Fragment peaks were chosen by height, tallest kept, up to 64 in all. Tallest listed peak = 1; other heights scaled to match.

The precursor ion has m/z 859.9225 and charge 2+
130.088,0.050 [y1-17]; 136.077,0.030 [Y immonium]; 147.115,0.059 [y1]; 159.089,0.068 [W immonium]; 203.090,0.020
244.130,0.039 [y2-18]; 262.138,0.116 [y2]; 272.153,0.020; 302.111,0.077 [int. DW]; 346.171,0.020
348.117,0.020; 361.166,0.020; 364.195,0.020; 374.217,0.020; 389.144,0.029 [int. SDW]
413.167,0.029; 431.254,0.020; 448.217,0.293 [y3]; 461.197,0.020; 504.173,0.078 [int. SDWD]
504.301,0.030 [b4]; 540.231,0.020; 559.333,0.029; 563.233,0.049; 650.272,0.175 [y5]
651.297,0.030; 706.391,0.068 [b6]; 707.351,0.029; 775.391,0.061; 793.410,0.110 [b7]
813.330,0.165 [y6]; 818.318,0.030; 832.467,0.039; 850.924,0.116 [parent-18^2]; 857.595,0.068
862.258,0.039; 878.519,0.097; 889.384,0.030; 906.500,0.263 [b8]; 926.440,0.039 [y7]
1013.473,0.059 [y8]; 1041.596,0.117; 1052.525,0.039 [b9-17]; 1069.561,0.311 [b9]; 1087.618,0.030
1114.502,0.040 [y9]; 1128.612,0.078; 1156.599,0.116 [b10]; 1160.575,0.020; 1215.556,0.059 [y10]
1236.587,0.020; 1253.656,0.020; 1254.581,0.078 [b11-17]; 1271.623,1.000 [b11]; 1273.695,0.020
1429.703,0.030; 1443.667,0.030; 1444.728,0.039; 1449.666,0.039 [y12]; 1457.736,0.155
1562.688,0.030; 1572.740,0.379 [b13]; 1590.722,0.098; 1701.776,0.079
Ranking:
#1 RLYATTSLYSDWDK, very strong, 99%
Chemical formula: C78H115N19O25
Precursor mass error: -0.4 ppm
Matched intensity: 72%
Cleavages seen: 11 of 13
Precursor neutral mass: 1717.830 Da
Stretches of unproven order: R1-L2, Y3-A4

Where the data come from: The enzyme used for digestion was trypsin.